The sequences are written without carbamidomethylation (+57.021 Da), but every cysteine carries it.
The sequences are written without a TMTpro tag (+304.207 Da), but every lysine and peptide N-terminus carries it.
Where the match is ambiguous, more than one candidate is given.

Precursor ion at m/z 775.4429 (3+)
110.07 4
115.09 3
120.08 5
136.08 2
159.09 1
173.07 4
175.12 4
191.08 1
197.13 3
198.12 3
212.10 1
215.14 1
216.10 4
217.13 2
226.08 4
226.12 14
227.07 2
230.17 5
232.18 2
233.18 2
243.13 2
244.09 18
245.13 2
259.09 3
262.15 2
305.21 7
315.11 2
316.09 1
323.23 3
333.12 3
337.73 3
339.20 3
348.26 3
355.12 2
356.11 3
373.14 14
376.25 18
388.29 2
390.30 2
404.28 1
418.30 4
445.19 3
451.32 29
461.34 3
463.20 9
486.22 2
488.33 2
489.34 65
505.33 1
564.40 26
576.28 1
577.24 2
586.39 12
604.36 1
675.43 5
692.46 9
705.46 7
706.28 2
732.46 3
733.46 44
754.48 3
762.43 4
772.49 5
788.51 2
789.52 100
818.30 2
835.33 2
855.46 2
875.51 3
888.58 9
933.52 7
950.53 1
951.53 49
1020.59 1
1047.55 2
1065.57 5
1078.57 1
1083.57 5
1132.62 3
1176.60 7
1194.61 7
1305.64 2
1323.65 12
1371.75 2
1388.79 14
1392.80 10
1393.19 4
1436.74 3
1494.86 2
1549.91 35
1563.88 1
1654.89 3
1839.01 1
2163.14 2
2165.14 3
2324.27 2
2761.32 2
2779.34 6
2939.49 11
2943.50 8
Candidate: ALPFW(diox)NEEIVPQIK [90%]
PTMs: dioxidation on W5; Molecular formula: C97[13C]14H172N20[15N]4O29; Cleavages seen: 13 of 13; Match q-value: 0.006; Protein: Phosphoglycerate mutase 1 (Pgam1, P25113); Position in protein: 163-176; Protein's organism: Rattus norvegicus; Order not shown by the fragments: none
Annotation: 451.32 is y1, 564.40 is y2, 692.46 is y3, 789.52 is y4, 888.58 is y5, 376.25 is b1, 489.34 is b2, 586.39 is b3, 733.46 is b4, 951.53 is b5, 1065.57 is b6, 1194.61 is b7, 1323.65 is b8, 1436.74 is b9, 675.43 is y3-NH3, 772.49 is y4-NH3, 933.52 is b5-H2O, 1047.55 is b6-H2O, 1176.60 is b7-H2O, 1305.64 is b8-H2O, 348.26 is a1, 461.34 is a2, 705.46 is a4, 197.13 is int. VP, 198.12 is int. PQ-CO, 215.14 is int. EI-CO, 216.10 is int. NE-CO, 217.13 is int. PF-CO, 226.08 is int. NE-H2O, 226.12 is int. PQ, 243.13 is int. EI, 244.09 is int. NE, 245.13 is int. PF, 259.09 is int. EE, 333.12 is int. W(diox)N, 339.20 is int. PQI, 355.12 is int. NEE-H2O, 373.14 is int. NEE, 463.20 is int. PFW(diox), 486.22 is int. NEEI, 576.28 is int. LPFW(diox), 577.24 is int. PFW(diox)N, 706.28 is int. PFW(diox)NE, 835.33 is int. PFW(diox)NEE, 120.08 is Imm-F, 159.09 is Imm-W, 305.21 is tag ion

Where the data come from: Sample: Rattus norvegicus. Peptides were generated by digestion with trypsin. Measurements were performed with Q Exactive HF as the instrument.